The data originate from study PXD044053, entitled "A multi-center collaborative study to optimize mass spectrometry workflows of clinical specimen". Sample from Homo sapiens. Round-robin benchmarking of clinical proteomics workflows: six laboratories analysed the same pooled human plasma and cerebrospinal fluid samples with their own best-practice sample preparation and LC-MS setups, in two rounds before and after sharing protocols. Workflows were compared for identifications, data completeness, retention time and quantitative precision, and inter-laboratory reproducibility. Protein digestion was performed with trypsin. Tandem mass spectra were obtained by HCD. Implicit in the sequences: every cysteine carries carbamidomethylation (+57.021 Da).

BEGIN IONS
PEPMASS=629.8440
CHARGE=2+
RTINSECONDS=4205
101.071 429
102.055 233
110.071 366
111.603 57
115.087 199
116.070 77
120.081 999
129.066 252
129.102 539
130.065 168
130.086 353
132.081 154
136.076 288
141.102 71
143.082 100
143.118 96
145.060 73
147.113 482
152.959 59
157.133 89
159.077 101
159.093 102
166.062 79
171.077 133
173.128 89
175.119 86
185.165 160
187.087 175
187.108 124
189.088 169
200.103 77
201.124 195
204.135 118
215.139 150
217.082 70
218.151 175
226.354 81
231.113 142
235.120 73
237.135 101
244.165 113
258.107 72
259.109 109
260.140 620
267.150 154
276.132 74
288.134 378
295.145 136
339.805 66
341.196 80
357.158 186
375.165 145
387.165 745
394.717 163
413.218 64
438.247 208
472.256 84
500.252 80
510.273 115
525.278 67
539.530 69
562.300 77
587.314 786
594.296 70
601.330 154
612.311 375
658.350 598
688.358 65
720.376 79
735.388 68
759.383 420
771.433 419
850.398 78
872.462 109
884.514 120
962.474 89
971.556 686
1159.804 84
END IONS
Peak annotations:
y1 +K: 147.113
y2 +A: 218.151
y6: 587.314
y7 +A: 658.350
y8 +L: 771.433
y9 +L: 884.514
y10 +S: 971.556
b2 +TW: 288.134
b3 +S: 375.165
b5 +LL: 601.330
y1-H2O: 129.102
y1-NH3: 130.086
y2-NH3: 201.124
y5-H2O: 472.256
b3-H2O: 357.158
a2: 260.140
immonium Q: 101.071
immonium W: 159.093
Peptide matches:
  TWSLLAPSQGAK, almost certain
Modified residues: none
Error: +1.4 ppm
Matched intensity: 42%
Species: Homo sapiens
Neutral mass: 1257.673 Da
Residues whose order the peaks leave open: T1-W2, P7-G10